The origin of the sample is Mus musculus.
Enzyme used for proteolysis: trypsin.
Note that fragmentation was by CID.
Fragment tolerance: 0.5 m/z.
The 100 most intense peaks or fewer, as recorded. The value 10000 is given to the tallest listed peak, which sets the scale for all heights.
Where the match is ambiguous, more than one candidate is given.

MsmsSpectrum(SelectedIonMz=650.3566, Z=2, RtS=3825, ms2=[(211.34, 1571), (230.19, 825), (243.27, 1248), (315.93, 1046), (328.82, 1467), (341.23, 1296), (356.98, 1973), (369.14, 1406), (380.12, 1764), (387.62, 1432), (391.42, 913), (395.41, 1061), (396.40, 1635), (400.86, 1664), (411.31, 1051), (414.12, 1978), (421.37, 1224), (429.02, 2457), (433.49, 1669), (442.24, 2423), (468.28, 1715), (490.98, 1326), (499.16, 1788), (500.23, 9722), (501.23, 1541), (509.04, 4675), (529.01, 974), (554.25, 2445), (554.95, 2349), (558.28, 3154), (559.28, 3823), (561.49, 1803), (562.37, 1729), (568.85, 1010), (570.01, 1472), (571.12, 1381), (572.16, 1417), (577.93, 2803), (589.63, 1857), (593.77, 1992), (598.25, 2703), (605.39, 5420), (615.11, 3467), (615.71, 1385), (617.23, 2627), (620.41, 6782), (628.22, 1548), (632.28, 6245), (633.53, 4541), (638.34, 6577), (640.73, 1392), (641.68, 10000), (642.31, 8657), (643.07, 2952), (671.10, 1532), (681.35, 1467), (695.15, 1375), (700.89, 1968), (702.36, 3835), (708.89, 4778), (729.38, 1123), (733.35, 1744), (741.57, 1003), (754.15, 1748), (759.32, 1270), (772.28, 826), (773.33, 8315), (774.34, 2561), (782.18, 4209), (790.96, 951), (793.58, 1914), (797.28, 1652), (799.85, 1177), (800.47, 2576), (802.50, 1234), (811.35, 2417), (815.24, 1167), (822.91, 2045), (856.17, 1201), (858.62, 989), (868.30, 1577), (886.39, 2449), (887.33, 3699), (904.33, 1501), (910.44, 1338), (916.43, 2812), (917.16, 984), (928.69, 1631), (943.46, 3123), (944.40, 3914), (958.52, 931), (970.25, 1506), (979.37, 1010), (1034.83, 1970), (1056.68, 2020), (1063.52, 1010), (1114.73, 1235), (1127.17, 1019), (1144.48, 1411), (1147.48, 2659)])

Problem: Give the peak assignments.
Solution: y4 500.23, precursor-NH3(2+) 642.31, y7 773.33, y6 702.36, b10 887.33, y9 943.46, b7 598.25, b12 1147.48, y7 13C 774.34, y8 886.39, y5-NH3 554.25, y10 1056.68, b5 414.12, b4 356.98, y4 13C 501.23, b8 729.38

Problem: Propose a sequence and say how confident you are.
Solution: GGELGLAMASFLK(+6.02), probability 99%

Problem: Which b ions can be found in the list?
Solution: b4, b5, b7, b8, b10 and b12.

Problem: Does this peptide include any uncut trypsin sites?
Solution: No site was missed.